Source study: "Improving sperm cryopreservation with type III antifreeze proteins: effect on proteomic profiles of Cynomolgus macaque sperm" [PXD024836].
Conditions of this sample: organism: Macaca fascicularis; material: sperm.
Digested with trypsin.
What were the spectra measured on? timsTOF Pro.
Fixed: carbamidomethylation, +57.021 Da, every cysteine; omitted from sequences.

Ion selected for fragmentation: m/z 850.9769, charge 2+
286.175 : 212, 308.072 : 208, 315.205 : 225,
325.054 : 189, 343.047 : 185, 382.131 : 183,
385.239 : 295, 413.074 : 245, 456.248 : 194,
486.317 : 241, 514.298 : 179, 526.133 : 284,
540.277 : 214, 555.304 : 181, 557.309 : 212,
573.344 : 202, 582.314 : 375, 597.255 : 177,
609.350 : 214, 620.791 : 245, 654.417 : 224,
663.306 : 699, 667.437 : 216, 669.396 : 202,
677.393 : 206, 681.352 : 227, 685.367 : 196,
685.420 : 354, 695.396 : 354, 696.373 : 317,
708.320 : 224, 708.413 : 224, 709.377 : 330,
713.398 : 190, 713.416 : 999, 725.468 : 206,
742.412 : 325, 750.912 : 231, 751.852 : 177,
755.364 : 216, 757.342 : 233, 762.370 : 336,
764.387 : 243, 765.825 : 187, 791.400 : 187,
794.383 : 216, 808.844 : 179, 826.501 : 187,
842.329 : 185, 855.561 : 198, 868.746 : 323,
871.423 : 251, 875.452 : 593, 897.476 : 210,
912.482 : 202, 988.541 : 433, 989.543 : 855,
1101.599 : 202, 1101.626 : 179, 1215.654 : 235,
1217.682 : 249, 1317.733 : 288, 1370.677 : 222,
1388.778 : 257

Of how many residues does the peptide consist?
15 amino acid residues.

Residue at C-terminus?
Arginine, symbol R.

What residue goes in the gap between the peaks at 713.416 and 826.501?
The gap is 113.085, which matches leucine or isoleucine (L/I), residue mass 113.084.

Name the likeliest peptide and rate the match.
TVIATNILLVDEIMR - very strong, 99%

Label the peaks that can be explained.
y5 663.31
y6 762.37
y7 875.45
y8 988.54
y9 1101.63
y10 1215.65
y13++ 750.91
b4 385.24
b7 713.42
b8 826.50
y12-H2O++ 685.37
y13-NH3++ 742.41
b6-H2O 582.31
b7-H2O 695.40
b7-NH3 696.37
a7 685.42